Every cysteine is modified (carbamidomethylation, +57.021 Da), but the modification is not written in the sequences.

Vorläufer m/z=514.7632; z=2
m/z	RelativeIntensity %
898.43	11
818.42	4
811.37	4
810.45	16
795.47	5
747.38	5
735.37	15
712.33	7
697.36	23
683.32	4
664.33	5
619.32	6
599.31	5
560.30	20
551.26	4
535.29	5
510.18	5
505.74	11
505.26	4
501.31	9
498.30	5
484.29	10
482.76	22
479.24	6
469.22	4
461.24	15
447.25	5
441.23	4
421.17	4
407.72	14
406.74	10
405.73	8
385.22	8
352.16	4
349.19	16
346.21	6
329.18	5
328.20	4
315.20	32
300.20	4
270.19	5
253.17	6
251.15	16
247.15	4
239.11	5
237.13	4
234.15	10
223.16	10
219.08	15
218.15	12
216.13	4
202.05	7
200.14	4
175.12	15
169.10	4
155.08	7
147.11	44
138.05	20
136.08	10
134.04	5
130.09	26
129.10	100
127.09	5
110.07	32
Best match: AM[+15.9949]LHVDQAK (confidence 99%)
Theoretical neutral mass: 1027.5121 Da; Error: -0.2 ppm; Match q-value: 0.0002
What each peak is:
  147.11 y1
  218.15 y2
  346.21 y3
  461.24 y4
  560.30 y5
  697.36 y6
  349.19 y6^2
  810.45 y7
  405.73 y7^2
  479.24 y8^2
  219.08 b2
  469.22 b4
  683.32 b6
  129.10 y1-18
  130.09 y1-17
  200.14 y2-18
  328.20 y3-18
  329.18 y3-17
  447.25 y8-64^2
  155.08 b2-64
  619.32 b6-64
  747.38 b7-64
  818.42 b8-64
  441.23 a4
  482.76 precursor-64^2
  352.16 internal-HVD
  110.07 imm. H

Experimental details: The protease here was trypsin. Tandem mass spectra were obtained on Orbitrap Exploris 480 by means of HCD fragmentation.